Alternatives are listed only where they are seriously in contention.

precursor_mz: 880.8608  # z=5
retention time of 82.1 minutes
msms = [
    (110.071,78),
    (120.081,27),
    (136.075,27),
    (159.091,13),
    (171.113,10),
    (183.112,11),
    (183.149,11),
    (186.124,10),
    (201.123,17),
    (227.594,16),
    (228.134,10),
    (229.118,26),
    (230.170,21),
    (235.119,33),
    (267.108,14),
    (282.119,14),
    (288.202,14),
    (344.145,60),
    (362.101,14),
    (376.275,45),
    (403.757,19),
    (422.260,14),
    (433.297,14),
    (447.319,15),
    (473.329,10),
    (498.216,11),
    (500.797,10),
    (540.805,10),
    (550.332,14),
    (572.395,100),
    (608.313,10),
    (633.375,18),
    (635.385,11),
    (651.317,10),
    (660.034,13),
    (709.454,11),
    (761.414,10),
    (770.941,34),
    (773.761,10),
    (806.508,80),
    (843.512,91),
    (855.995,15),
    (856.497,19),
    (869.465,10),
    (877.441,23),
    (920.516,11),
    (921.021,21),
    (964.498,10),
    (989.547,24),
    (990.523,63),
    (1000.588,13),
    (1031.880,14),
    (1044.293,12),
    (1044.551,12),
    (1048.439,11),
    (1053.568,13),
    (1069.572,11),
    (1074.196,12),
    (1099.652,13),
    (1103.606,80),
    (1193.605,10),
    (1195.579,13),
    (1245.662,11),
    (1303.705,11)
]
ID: IDDMLNVSGHLLSTAEVESALVEHEAVAEAAVVGHPHPVK[TMT6plex]
ID confidence: 90%
Modified residues: a TMT 6/10/11-plex tag on K40
Molecular formula: C190[13C]4H312N51[15N]O62S
Calculated monoisotopic mass: 4399.2685 Da
Share of listed intensity explained: 52%
Measured neutral mass: 4399.268 Da
Fragment matches: 376.275 [y1], 572.395 [y3], 709.454 [y4], 806.508 [y5], 403.757 [y5^2], 1000.588 [y7], 500.797 [y7^2], 1099.652 [y8], 550.332 [y8^2], 635.385 [y10^2], 770.941 [y13^2], 855.995 [y15^2], 920.516 [y16^2], 1053.568 [y18^2], 229.118 [b2], 344.145 [b3], 1195.579 [b11], 201.123 [a2], 171.113 [int AV], 228.134 [int LN], 235.119 [int HP], 267.108 [int EH], 282.119 [int SGH], 362.101 [int DDM], 110.071 [Imm-H], 230.170 [cleaved tag], 856.497 [y15^2 13C], 921.021 [y16^2 13C]

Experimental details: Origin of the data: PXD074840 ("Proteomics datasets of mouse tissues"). Origin (species): Mus musculus. Sample conditions: strain: C57BL/6N; sex: male and female mixed in TMT set. The protein sample was treated with trypsin for digestion. Note that the data were acquired on Orbitrap Exploris 240 with HCD fragmentation.